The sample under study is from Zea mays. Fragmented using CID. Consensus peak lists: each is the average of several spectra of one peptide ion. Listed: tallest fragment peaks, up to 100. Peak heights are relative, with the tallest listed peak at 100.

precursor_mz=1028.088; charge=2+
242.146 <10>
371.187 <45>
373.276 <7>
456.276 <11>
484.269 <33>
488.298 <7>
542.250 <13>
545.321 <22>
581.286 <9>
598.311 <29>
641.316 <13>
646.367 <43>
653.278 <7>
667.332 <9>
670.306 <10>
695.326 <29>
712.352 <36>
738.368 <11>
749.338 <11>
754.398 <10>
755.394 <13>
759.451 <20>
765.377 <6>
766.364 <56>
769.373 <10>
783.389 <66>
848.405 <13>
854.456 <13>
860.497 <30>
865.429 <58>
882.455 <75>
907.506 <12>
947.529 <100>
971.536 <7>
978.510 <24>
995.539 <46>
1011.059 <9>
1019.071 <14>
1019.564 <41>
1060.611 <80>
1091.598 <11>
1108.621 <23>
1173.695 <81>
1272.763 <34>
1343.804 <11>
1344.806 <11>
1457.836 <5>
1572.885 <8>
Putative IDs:
* LQELNNAVIISTITGDLIK (very strong)
PTMs: none
Chemical formula: C91H159N23O30
Theoretical neutral mass: 2054.1623 Da
Bonds covered: 16 of 18
Interpreted peaks: 242.15 [b(2)], 371.19 [b(3)], 373.28 [y(3)], 456.28 [a(4)], 484.27 [b(4)], 488.30 [y(4)], 545.32 [y(5)], 581.29 [b(5)-NH3], 598.31 [b(5)], 646.37 [y(6)], 695.33 [b(6)-NH3], 712.35 [b(6)], 755.39 [a(7)], 759.45 [y(7)], 765.38 [b(7)-H2O], 766.36 [b(7)-NH3], 783.39 [b(7)], 854.46 [a(8)], 860.50 [y(8)], 865.43 [b(8)-NH3], 882.46 [b(8)], 907.51 [y(17)++], 947.53 [y(9)], 971.54 [y(18)++], 978.51 [b(9)-NH3], 995.54 [b(9)], 1019.07 [precursor-H2O++], 1019.56 [precursor-NH3++], 1060.61 [y(10)], 1091.60 [b(10)-NH3], 1108.62 [b(10)], 1173.70 [y(11)], 1272.76 [y(12)], 1343.80 [y(13)], 1344.81 [y(13) isotope], 1457.84 [y(14)]